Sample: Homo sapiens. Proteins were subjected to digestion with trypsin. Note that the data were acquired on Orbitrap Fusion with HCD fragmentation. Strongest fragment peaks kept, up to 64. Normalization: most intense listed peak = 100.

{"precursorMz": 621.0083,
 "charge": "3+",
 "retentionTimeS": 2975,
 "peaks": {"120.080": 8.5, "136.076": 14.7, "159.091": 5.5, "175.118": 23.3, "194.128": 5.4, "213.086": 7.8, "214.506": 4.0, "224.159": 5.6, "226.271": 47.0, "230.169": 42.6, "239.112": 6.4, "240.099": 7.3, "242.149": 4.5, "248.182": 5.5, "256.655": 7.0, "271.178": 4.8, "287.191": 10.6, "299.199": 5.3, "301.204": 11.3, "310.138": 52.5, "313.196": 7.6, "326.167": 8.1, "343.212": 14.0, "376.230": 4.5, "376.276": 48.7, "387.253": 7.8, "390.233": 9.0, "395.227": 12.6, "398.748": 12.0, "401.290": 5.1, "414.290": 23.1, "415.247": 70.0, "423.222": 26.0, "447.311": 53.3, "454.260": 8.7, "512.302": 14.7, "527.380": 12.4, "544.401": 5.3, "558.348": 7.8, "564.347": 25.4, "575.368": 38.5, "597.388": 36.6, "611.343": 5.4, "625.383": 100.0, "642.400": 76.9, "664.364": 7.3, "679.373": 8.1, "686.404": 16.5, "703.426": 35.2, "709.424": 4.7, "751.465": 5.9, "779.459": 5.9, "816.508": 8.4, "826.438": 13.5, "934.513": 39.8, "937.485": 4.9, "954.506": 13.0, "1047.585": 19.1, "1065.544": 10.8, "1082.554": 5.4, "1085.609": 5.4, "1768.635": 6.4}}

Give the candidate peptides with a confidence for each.
(tmt)-AILDHQQFDYIIR
Est. probability: 99%

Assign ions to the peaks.
b4 (642.400); intact tag (230.169); y4 (564.347); y1 (175.118); b2 (414.290); imm. Y (136.076); y6 (826.438); y7 (954.506); b3 (527.380); b1 (301.204); y8-NH3 (1065.544); b5^2 (390.233); b6^2 (454.260); imm. F (120.080); y5 (679.373); a5 (751.465); b5 (779.459); y8 (1082.554); y3 (401.290); y7-NH3 (937.485); y2-NH3 (271.178)